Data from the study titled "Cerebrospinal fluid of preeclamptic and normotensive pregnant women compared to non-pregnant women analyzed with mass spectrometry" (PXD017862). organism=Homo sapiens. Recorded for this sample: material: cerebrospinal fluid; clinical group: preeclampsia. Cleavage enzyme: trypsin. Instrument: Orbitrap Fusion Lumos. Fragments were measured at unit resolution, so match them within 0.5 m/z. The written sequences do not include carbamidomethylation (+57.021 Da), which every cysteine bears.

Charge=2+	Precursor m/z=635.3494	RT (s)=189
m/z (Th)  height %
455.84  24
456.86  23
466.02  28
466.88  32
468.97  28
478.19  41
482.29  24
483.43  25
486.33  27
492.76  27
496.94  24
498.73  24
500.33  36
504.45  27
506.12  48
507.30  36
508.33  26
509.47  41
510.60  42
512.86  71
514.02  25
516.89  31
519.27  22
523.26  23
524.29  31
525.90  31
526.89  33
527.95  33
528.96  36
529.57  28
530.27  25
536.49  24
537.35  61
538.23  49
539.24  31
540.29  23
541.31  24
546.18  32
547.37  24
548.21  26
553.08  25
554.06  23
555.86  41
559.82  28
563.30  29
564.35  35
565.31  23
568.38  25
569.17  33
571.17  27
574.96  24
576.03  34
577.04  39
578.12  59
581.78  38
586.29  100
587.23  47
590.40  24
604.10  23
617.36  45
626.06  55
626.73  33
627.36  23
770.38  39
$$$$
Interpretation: KGDKAPGGGGANLK
Certainty: fairly high
PTMs: none | Calculated monoisotopic mass: 1268.6837 Da | Error: +0.4 ppm | Matched intensity: 7% | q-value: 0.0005 | From protein: C-type natriuretic peptide (NPPC, P23582) | Protein positions: 52-65 | Protein's organism: Homo sapiens | Observed mass: 1268.684 Da | Order not fixed by the main ion series: K1-A5, P6-K14
Fragment annotation: 482.29 b5-H2O; 500.33 b5; 541.31 y6-H2O; 626.73 p-H2O 2+; 770.38 y9